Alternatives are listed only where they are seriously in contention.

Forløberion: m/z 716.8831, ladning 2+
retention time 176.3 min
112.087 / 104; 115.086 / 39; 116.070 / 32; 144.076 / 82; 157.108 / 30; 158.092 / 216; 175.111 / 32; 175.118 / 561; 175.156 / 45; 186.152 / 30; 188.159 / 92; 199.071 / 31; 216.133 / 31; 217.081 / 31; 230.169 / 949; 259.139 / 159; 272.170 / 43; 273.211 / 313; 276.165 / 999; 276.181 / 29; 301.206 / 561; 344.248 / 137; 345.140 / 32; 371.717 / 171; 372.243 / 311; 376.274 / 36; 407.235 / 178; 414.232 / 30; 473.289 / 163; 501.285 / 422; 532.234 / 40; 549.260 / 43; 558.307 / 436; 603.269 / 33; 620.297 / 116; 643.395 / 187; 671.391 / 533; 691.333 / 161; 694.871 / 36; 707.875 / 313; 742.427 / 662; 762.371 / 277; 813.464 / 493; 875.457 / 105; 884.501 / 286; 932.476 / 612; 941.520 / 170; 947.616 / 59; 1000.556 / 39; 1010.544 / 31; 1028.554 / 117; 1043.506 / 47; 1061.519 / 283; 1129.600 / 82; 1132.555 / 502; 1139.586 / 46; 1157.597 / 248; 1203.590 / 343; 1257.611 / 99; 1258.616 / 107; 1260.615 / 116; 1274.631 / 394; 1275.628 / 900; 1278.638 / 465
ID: (+229.16)-AAEGLAAAGSETR
How sure: 0.99
Mods: a TMT 6/10/11-plex tag on the N-terminus | Chemical formula: C56[13C]4H102N17[15N]O22 | Calculated mass: 1431.7521 Da | Precursor error: -0.3 ppm | Cleavages seen: 12 of 12 | Species: Chlamydomonas reinhardtii
Peak assignments:
112.087 / 104 = imm R-NH3; 115.086 / 39 = ?; 116.070 / 32 = ?; 144.076 / 82 = ?; 157.108 / 30 = y1-H2O; 158.092 / 216 = y1-NH3; 175.111 / 32 = ?; 175.118 / 561 = y1; 175.156 / 45 = ?; 186.152 / 30 = ?; 188.159 / 92 = ?; 199.071 / 31 = internal SE-H2O; 216.133 / 31 = ?; 217.081 / 31 = internal SE; 230.169 / 949 = tag ion; 259.139 / 159 = y2-NH3; 272.170 / 43 = ?; 273.211 / 313 = a1; 276.165 / 999 = y2; 276.181 / 29 = ?; 301.206 / 561 = b1; 344.248 / 137 = a2; 345.140 / 32 = internal AGSE; 371.717 / 171 = ?; 372.243 / 311 = b2; 376.274 / 36 = ?; 407.235 / 178 = ?; 414.232 / 30 = ?; 473.289 / 163 = a3; 501.285 / 422 = b3; 532.234 / 40 = y5-NH3; 549.260 / 43 = y5; 558.307 / 436 = b4; 603.269 / 33 = y6-NH3; 620.297 / 116 = y6; 643.395 / 187 = a5; 671.391 / 533 = b5; 691.333 / 161 = y7; 694.871 / 36 = ?; 707.875 / 313 = prec-H2O++; 742.427 / 662 = b6; 762.371 / 277 = y8; 813.464 / 493 = b7; 875.457 / 105 = y9; 884.501 / 286 = b8; 932.476 / 612 = y10; 941.520 / 170 = b9; 947.616 / 59 = ?; 1000.556 / 39 = a10; 1010.544 / 31 = b10-H2O; 1028.554 / 117 = b10; 1043.506 / 47 = y11-H2O; 1061.519 / 283 = y11; 1129.600 / 82 = a11; 1132.555 / 502 = y12; 1139.586 / 46 = b11-H2O; 1157.597 / 248 = b11; 1203.590 / 343 = ?; 1257.611 / 99 = ?; 1258.616 / 107 = ?; 1260.615 / 116 = ?; 1274.631 / 394 = ?; 1275.628 / 900 = ?; 1278.638 / 465 = ?

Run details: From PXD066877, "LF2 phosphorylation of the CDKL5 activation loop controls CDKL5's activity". Material from Chlamydomonas reinhardtii was analysed. The sample: method: TMT 6-plex, Q Exactive Plus. Proteolysis: trypsin. The peptide ions were fragmented by HCD.